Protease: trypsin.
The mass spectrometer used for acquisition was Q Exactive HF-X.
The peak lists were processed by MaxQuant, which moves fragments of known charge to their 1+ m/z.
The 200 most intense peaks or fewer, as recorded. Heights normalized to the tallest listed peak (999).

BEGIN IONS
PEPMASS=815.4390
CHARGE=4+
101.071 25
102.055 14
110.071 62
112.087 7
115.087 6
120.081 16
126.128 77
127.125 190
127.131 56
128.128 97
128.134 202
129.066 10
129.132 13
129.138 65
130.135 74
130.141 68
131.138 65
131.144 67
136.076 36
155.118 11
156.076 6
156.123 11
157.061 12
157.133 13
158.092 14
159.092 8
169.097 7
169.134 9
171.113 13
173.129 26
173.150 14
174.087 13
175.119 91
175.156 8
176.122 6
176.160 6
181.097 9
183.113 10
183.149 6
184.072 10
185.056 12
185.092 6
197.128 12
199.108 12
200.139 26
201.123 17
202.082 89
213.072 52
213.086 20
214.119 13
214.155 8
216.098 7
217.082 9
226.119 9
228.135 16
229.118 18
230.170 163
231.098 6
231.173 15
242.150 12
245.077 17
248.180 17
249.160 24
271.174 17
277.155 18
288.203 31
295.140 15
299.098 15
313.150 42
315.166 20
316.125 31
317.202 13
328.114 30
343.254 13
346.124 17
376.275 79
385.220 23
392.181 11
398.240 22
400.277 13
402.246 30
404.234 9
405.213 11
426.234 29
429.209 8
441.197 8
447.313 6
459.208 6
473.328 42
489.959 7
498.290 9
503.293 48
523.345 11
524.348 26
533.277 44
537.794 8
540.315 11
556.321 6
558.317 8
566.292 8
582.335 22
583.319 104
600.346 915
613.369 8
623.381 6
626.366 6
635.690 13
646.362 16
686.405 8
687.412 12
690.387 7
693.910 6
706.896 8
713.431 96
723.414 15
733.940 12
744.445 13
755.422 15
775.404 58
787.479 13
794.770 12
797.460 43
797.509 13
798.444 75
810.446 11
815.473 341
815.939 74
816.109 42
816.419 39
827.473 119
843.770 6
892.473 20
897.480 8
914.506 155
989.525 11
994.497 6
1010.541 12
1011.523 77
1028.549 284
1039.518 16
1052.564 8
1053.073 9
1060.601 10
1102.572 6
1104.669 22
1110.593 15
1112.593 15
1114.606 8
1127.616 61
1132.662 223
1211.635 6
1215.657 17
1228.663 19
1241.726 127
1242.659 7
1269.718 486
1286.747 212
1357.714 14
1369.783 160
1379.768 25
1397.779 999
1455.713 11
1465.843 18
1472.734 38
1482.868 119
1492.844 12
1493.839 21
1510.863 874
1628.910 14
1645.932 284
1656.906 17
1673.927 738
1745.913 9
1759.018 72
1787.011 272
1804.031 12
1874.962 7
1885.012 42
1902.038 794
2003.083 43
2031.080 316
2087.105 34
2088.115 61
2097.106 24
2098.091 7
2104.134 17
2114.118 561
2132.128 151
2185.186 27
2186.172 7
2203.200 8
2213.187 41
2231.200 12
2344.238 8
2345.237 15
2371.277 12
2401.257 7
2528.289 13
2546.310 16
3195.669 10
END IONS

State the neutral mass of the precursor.
The expression (m/z − 1.00728) × 4 evaluates to 3257.727 Da.

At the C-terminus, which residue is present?
Arginine (R)

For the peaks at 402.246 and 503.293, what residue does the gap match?
For a gap of 101.047, the match is threonine (T), with residue mass 101.048.

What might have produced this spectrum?
[+229.1629]-SSELEK[+229.1629]HQLYIDETVNSNIPTNLR (very high, 99%)

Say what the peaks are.
mz,ion
175.12,y1
288.20,y2
402.25,y3
503.29,y4
600.35,y5
713.43,y6
827.47,y7
914.51,y8
1028.55,y9
1127.62,y10
1228.66,y11
1357.71,y12
1472.73,y13
317.20,b1
404.23,b2
533.28,b3
646.36,b4
775.40,b5
1132.66,b6
1269.72,b7
1397.78,b8
1510.86,b9
1673.93,b10
1787.01,b11
1902.04,b12
2031.08,b13
2132.13,b14
2231.20,b15
2345.24,b16
2546.31,b18
158.09,y1-NH3
271.17,y2-NH3
385.22,y3-NH3
582.34,y5-H2O
583.32,y5-NH3
810.45,y7-NH3
897.48,y8-NH3
1010.54,y9-H2O
1011.52,y9-NH3
1110.59,y10-NH3
1211.64,y11-NH3
1455.71,y13-NH3
558.32,b6-NH3++
1379.77,b8-H2O
690.39,b8-H2O++
1492.84,b9-H2O
1493.84,b9-NH3
1656.91,b10-NH3
1885.01,b12-NH3
2114.12,b14-H2O
2213.19,b15-H2O
2528.29,b18-H2O
1104.67,a6
1241.73,a7
1369.78,a8
1482.87,a9
1645.93,a10
1759.02,a11
2003.08,a13
2104.13,a14
2203.20,a15
171.11,internal PT-CO
173.13,internal TV-CO
174.09,internal NS-CO
181.10,internal PT-H2O
183.11,internal TV-H2O
184.07,internal NS-H2O
199.11,internal PT
200.14,internal NI-CO
201.12,internal TV
202.08,internal NS
213.09,internal ET-H2O
214.12,internal VN
214.16,internal QL-CO
216.10,internal TN
217.08,internal SE
228.14,internal NI
229.12,internal ID
231.10,internal ET
242.15,internal QL
245.08,internal DE
249.16,internal LY-CO
277.16,internal LY
295.14,internal PTN-H2O
313.15,internal PTN
315.17,internal TVN
316.13,internal NSN
328.11,internal DET-H2O
346.12,internal DET
392.18,internal YID
405.21,internal QLY
426.23,internal NIPT
429.21,internal NSNI
459.21,internal SELE
623.38,internal K[+229.1629]HQ
101.07,imm(Q)
102.06,imm(E)
110.07,imm(H)
112.09,imm(R-NH3)
136.08,imm(Y)
230.17,intact tag
126.13,reporter ion
127.13,reporter ion
127.13,reporter ion
128.13,reporter ion
128.13,reporter ion
129.13,reporter ion
129.14,reporter ion
130.14,reporter ion
130.14,reporter ion
131.14,reporter ion
131.14,reporter ion
176.12,y1 M+1
231.17,intact tag M+1

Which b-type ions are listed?
b1, b2, b3, b4, b5, b6, b7, b8, b9, b10, b11, b12, b13, b14, b15, b16 and b18.